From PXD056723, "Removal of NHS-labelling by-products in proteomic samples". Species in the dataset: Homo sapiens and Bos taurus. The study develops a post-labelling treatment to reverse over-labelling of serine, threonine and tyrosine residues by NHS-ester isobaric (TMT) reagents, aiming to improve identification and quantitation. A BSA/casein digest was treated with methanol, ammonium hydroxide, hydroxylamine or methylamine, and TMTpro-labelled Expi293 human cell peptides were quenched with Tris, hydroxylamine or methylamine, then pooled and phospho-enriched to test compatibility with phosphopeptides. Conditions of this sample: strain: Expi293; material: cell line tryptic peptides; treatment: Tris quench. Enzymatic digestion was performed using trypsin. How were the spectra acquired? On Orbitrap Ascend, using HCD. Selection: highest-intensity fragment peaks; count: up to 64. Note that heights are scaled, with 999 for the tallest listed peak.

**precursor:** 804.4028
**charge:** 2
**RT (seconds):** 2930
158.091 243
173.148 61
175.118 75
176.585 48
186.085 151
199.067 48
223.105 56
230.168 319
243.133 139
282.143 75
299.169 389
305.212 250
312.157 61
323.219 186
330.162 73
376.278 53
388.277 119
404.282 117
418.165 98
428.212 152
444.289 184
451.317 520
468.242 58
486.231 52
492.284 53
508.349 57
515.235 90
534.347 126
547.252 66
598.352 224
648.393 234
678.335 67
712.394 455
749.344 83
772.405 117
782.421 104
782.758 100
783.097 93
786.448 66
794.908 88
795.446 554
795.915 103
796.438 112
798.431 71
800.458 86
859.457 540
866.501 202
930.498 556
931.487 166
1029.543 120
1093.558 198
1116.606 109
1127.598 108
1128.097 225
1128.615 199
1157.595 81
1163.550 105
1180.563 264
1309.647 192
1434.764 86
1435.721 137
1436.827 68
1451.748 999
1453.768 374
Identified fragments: 451.317 = y1 +K[TMTpro]; 598.352 = y2 +M[Oxidation]; 712.394 = y3 +N; 859.457 = y4 +F; 930.498 = y5 +A; 1093.558 = y6 +Y; 1309.647 = y8 +ES; 186.085 = b2 +NA; 299.169 = b3 +L; 428.212 = b4 +E; 749.344 = b7 +SYA; 648.393 = y3-CH4SO; 866.501 = y5-CH4SO; 282.143 = b3-NH3; 158.091 = a2; 772.405 = prec-CH4SO++; 330.162 = internal-LES; 305.212 = whole tag
Proposed peptides: {"NALESYAFNM[Oxidation]K[TMTpro]": "near certain, 99%"}
Modifications: oxidation on M10 and a TMTpro tag on K11; Precursor error: -4.7 ppm; Matched intensity: 42%; Backbone bonds with an ion: 9 of 10; Measured neutral mass: 1606.791 Da